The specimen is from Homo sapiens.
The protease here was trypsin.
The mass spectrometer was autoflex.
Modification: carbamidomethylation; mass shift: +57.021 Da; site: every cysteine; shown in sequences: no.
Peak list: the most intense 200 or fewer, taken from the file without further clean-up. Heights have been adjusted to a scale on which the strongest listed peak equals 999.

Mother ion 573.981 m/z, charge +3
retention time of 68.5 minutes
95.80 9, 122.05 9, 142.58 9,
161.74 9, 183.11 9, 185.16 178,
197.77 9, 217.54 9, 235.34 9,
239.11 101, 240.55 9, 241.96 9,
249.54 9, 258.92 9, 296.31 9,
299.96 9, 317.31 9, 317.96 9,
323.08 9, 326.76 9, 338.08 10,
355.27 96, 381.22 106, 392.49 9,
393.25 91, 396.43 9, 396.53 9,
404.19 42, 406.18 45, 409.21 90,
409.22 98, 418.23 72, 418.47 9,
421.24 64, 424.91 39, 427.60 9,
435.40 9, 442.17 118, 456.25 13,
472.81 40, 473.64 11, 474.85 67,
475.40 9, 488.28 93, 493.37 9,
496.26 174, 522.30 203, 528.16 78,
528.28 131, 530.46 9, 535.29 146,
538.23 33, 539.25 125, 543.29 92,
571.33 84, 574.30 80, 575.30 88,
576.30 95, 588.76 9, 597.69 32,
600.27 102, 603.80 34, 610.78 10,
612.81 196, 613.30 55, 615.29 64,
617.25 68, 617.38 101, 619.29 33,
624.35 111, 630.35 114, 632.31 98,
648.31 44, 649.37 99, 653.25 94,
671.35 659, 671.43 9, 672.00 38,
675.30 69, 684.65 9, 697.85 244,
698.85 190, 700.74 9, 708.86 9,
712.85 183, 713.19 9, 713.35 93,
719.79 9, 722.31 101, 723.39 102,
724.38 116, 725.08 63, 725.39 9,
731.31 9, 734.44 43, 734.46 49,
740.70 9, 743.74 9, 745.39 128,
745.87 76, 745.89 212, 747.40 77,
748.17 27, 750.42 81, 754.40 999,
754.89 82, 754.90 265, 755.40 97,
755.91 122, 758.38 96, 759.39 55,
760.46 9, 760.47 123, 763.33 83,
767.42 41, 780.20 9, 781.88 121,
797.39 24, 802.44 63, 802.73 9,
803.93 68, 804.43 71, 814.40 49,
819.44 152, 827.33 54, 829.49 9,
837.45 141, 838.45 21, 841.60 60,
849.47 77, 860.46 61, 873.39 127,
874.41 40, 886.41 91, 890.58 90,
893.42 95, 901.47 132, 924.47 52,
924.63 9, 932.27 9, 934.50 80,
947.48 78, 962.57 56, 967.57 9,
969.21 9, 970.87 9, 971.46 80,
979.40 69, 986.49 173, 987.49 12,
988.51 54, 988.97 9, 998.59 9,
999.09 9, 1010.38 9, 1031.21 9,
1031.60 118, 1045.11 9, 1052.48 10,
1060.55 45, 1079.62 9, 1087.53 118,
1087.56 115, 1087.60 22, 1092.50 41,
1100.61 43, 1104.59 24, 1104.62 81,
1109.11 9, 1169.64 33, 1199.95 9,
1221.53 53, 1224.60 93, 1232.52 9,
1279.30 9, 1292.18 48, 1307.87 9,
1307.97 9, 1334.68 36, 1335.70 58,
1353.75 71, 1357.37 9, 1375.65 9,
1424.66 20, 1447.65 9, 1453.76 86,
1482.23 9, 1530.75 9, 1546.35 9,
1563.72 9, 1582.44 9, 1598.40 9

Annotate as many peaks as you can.
185.16 a2
404.19 y3
409.21 int(GLHT)
603.80 y11-H2O++
612.81 y11++
671.35 y6
697.85 y13++
734.46 b7
745.39 y14-H2O++
745.89 y14-H2O++ iso1
754.40 y14++
754.90 y14++ iso1
758.38 y7
759.39 y7 iso1
803.93 y15++
804.43 y15++ iso1
873.39 y8
962.57 b9
986.49 y9
987.49 y9 iso1
1031.60 b10-H2O
1087.53 y10
1224.60 y11

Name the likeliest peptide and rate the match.
- LVLGLHTLDSPGLTFH [0.99]

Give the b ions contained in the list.
b7 and b9.

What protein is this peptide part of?
Granzyme M (GZMM, P51124), residues 77 to 92.

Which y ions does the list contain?
y3, y6, y7, y8, y9, y10, y11, y13, y14 and y15.

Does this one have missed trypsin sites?
None were missed.